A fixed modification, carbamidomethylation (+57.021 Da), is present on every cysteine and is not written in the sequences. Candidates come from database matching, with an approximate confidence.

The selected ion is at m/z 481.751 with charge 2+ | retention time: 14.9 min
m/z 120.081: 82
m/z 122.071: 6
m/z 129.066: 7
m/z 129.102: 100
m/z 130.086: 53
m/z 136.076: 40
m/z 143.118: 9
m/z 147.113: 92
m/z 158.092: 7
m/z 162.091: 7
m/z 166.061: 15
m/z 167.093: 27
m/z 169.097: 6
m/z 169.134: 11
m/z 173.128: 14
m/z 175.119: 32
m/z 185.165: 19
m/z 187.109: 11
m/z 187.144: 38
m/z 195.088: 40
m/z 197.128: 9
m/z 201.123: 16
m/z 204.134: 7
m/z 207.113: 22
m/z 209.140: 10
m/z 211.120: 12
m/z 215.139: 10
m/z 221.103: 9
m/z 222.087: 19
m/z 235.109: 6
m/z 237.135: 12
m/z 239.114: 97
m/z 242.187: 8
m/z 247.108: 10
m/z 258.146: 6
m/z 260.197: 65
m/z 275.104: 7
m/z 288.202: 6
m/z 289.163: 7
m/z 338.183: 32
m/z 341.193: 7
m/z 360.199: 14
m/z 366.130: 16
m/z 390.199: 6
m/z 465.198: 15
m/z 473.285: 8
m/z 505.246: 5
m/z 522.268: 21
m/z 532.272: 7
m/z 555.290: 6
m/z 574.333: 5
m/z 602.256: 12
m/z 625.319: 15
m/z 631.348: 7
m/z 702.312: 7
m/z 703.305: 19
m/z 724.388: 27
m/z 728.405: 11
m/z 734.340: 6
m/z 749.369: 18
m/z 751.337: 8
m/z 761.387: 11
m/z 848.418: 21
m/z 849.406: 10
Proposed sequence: THVSYDIK, probability 0.98
Mods: none; Elemental formula: C43H67N11O14; Monoisotopic mass: 961.4869 Da; Intensity explained: 47%; Backbone bonds with an ion: 4 of 7; Order taken from the database: T1-H2, S4-D6
Peak assignments: 129.102 (y1-H2O); 130.086 (y1-NH3); 136.076 (Imm-Y); 147.113 (y1); 211.120 (a2); 221.103 (b2-H2O); 239.114 (b2); 242.187 (y2-H2O); 260.197 (y2); 338.183 (b3); 366.130 (int. SYD); 465.198 (int. VSYD); 625.319 (y5); 703.305 (b6); 724.388 (y6)

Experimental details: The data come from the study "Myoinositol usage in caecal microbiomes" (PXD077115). Taxon: Gallus gallus. The sample: material: enrichment culture cell pellet from caecal digesta; treatment: 13C-labelled myo-inositol, 1 mM; dose: 1 mM; time: 8 hour incubation; medium: anaerobic minimal medium, 39 °C. Digestion: trypsin. These are HCD spectra acquired on Q Exactive HF.